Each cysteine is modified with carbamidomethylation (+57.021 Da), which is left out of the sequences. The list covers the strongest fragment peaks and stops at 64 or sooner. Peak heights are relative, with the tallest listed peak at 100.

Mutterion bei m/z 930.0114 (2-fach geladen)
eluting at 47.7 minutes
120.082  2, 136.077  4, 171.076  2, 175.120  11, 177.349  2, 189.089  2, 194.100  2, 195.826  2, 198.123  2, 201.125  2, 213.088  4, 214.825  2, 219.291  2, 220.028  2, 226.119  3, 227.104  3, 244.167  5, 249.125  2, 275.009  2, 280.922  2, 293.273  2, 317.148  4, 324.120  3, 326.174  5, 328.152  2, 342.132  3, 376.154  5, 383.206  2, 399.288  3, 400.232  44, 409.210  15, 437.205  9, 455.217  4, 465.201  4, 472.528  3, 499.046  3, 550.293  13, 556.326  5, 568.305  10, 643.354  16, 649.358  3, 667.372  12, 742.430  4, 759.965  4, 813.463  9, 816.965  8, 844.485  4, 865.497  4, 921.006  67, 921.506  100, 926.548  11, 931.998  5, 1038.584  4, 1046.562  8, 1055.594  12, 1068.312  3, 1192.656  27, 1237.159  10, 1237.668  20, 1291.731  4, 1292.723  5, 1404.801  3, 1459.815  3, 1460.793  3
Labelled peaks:
175.12 → y1+
198.12 → int PQ-CO
213.09 → int PD
226.12 → int PQ
227.10 → b2+
324.12 → b3-H2O+
326.17 → int PDI
342.13 → b3+
383.21 → y3-NH3+
400.23 → y3+
437.21 → b4-H2O+
455.22 → b4+
550.29 → b5-H2O+
556.33 → y5+
568.31 → b5+
643.35 → y6+
649.36 → b6-H2O+
667.37 → b6+
742.43 → y7+
813.46 → y8+
816.97 → y15++
865.50 → y16++
921.01 → p-H2O++
921.51 → p-NH3++
926.55 → y9+
1046.56 → b9+
1055.59 → y10+
1192.66 → y11+
1291.73 → y12+
1292.72 → y12+ isotope
1404.80 → y13+
Match: EPDILVHQ[Deamidated]LAVSGVPQR
P(correct): 99%
Mods: deamidation on Q8 | Chemical formula: C82H135N23O26 | Calculated monoisotopic mass: 1857.9949 Da | Precursor mass error: +7.2 ppm | Intensity explained: 76% | Bond coverage: 14 of 16 | Protein match: Transketolase-like protein 2 (TKTL2, Q9H0I9) | Residues: 583-599 | Organism: Homo sapiens

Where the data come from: Sample: Homo sapiens. enzyme=trypsin. Tandem mass spectra were obtained by HCD.